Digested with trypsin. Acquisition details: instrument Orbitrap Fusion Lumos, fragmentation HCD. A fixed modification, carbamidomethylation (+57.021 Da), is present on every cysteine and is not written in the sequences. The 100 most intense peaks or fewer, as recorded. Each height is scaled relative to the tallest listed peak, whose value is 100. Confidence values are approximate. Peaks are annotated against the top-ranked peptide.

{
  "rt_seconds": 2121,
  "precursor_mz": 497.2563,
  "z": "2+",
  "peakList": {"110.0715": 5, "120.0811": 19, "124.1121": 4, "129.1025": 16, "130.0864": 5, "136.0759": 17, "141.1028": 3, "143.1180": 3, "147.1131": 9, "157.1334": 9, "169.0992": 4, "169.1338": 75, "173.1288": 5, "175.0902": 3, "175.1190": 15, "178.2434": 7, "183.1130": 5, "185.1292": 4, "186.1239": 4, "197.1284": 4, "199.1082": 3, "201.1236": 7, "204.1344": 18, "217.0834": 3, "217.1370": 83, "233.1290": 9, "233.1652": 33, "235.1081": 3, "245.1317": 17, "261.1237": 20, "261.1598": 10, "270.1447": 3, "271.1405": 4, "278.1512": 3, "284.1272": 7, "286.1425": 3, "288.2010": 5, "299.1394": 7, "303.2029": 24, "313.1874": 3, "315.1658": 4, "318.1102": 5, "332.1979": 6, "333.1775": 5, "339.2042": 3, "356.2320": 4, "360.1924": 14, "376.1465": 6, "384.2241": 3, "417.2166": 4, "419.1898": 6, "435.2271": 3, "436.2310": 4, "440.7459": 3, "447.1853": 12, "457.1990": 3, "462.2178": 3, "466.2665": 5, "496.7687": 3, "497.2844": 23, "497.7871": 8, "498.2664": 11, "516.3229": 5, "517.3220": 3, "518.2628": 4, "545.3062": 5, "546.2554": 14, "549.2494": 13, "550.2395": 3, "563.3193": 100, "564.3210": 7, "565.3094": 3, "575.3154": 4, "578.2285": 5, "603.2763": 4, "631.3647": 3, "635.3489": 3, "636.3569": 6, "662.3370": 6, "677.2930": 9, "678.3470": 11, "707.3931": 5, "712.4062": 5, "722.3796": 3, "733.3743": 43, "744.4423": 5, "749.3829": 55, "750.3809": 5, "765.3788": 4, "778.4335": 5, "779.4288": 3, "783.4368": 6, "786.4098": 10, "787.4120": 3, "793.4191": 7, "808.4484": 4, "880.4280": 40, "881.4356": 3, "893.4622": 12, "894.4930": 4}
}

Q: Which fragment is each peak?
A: y1 +K = 147.1131 | y2 +G = 204.1344 | y3 +V = 303.2029 | y4 +Y = 466.2665 | y5 +P = 563.3193 | y6 +D = 678.3470 | y7 +A = 749.3829 | y8 +M = 880.4280 | b2 +IM = 245.1317 | y1-H2O = 129.1025 | y1-NH3 = 130.0864 | y2-H2O = 186.1239 | a2 = 217.1370 | MAD internal = 318.1102 | PYV internal = 360.1924 | PYVG internal = 417.2166 | ADPY internal = 447.1853 | Imm-Y = 136.0759 | y5 M+1 = 564.3210 | y7 M+1 = 750.3809 | y8 M+1 = 881.4356

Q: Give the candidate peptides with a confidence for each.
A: IMADPYVGK, very high, 99%

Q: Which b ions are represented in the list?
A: b2.